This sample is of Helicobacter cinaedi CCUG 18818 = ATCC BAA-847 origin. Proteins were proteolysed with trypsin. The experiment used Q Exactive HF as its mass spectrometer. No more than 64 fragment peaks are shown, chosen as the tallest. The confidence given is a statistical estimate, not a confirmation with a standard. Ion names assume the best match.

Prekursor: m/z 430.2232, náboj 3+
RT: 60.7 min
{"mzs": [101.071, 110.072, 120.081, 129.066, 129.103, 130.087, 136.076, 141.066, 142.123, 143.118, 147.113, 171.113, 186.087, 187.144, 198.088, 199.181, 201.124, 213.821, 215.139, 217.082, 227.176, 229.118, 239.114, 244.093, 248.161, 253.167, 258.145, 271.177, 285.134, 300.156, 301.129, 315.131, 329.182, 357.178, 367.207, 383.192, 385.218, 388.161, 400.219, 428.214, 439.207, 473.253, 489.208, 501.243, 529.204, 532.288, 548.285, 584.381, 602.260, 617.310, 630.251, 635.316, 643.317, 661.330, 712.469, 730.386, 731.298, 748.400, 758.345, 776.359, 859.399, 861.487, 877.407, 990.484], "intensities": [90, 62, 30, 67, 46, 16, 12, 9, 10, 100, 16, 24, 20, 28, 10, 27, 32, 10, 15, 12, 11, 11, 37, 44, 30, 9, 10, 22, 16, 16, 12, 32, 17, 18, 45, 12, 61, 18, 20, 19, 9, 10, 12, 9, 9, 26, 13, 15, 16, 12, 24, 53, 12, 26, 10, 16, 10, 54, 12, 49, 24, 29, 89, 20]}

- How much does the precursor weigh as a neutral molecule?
  1287.648 Da, obtained as 3 × (m/z − 1.00728).

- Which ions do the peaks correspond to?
  y1 +K	147.113
y2 +T	248.161
y3 +H	385.218
y4 +F	532.288
y5 +E	661.330
y6 +D	776.359
y7 +T	877.407
y7++	439.207
y8 +I	990.484
b2 +GA	129.066
b3 +G	186.087
y1-H2O	129.103
y1-NH3	130.087
y3-H2O	367.207
y5-H2O	643.317
y6-H2O	758.345
y7-H2O	859.399
a2	101.071
int GI-CO	143.118
int GI	171.113
int IT-CO	187.144
int II-CO	199.181
int IT	215.139
int TD	217.082
int II	227.176
int HT	239.114
int FH	285.134
int DEFH	529.204
Imm-H	110.072
Imm-F	120.081

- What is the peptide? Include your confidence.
  GAGIITDEFHTK (very high, 99%)
Probable second peptide in the scan: AGADIIISYHTK [z=3] - b4 315.131, b5 428.214, y4 548.285, y5 635.316, y6 748.400, y7 861.487